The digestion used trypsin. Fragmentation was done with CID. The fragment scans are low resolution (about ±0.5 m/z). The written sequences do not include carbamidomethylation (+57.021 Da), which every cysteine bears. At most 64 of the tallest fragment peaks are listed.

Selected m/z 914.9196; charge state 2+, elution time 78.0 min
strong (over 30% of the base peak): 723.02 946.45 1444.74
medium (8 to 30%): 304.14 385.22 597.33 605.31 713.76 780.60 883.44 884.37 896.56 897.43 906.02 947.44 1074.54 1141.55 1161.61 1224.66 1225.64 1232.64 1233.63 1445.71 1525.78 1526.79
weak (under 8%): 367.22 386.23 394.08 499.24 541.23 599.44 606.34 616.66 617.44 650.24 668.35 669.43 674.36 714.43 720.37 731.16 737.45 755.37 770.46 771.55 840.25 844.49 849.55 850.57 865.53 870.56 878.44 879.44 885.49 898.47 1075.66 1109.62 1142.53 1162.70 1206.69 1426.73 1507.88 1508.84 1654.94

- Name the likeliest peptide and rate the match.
  [+27.9949]-IKDPDASKPEDWDER, fairly confident

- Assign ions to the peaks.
  723.02: y12++ | 946.45: y7 | 1444.74: y12 | 605.31: y4 | 1525.78: b13 | 947.44: y7 iso1 | 1224.66: b11 | 1232.64: y10 | 883.44: b8 | 304.14: y2 | 1445.71: y12 iso1 | 1526.79: b13 iso1 | 1161.61: y9 | 385.22: b3 | 1225.64: b11 iso1 | 906.02: precursor-H2O++ | 1233.63: y10 iso1 | 1074.54: y8 | 780.60: y13++ | 884.37: b8 iso1 | 597.33: b5 | 720.37: y5 | 668.35: b6 | 367.22: b3-H2O | 755.37: b7 | 674.36: y11++ | 865.53: b8-H2O | 1162.70: y9 iso1 | 1075.66: y8 iso1 | 1206.69: b11-H2O | 1508.84: b13-NH3 | 737.45: b7-H2O | 1426.73: y12-H2O | 606.34: y4 iso1 | 844.49: y14++ | 669.43: b6 iso1 | 650.24: b6-H2O | 386.23: b3 iso1 | 1109.62: b10 | 849.55: y6

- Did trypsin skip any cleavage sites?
  Missed cleavages: 1; C-terminal to K2.

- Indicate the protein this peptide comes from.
  Calreticulin (CALR, P27797), residues 208 to 222.

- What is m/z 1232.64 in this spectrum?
  Peak m/z 1232.64 -> y10: the last 10 residues (ASKPEDWDER), charge 1+.